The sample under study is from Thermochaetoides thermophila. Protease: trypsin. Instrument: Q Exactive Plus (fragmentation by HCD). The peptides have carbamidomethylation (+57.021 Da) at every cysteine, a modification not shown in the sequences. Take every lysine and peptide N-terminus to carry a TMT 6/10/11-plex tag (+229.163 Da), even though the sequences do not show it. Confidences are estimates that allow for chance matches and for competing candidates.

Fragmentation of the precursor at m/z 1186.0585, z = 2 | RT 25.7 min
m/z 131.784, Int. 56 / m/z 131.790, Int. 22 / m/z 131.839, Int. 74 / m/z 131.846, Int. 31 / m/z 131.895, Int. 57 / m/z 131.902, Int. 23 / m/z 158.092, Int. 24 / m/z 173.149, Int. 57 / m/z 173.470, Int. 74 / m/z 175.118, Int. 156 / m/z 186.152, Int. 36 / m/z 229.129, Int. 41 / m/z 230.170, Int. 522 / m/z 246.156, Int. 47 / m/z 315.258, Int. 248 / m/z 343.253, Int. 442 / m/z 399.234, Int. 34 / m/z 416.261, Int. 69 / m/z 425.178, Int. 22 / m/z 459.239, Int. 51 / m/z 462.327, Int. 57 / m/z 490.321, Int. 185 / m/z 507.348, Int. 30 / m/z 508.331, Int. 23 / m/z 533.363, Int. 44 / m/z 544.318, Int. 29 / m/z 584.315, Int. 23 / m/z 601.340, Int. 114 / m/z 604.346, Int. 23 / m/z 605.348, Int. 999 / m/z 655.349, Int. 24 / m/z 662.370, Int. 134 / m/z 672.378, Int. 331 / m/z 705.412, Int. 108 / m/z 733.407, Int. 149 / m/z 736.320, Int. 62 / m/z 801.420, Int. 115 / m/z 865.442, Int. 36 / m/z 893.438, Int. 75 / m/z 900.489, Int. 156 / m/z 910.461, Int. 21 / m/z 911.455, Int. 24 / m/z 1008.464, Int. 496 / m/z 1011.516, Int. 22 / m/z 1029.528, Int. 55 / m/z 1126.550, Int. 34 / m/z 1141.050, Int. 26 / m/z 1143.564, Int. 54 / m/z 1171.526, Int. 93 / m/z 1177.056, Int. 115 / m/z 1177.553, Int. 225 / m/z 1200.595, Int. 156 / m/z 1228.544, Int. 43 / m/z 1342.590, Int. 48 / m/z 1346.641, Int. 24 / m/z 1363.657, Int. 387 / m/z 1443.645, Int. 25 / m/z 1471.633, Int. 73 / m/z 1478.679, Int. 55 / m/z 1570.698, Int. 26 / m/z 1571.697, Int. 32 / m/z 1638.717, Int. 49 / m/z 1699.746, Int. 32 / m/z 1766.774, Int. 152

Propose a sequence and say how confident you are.
LFDGACDYGNEVEAGQGIAR
Assignment confidence: confident

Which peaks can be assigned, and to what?
158.092 (y1-NH3), 175.118 (y1), 229.129 (y2-NH3), 230.170 (tag ion), 246.156 (y2), 315.258 (a1), 343.253 (b1), 399.234 (y4-NH3), 416.261 (y4), 462.327 (a2), 490.321 (b2), 544.318 (y5), 584.315 (y6-NH3), 601.340 (y6), 605.348 (b3), 655.349 (y7-NH3), 662.370 (b4), 672.378 (y7), 705.412 (a5), 733.407 (b5), 801.420 (y8), 865.442 (a6), 893.438 (b6), 900.489 (y9), 1008.464 (b7), 1011.516 (y10-H2O), 1029.528 (y10), 1126.550 (y11-NH3), 1143.564 (y11), 1171.526 (b8), 1177.056 (precursor-H2O²⁺), 1177.553 (precursor-NH3²⁺), 1200.595 (y12), 1228.544 (b9), 1342.590 (b10), 1346.641 (y13-NH3), 1363.657 (y13), 1443.645 (a11), 1471.633 (b11), 1478.679 (y14), 1570.698 (b12), 1571.697 (b12 iso1), 1638.717 (y15), 1699.746 (b13), 1766.774 (y17)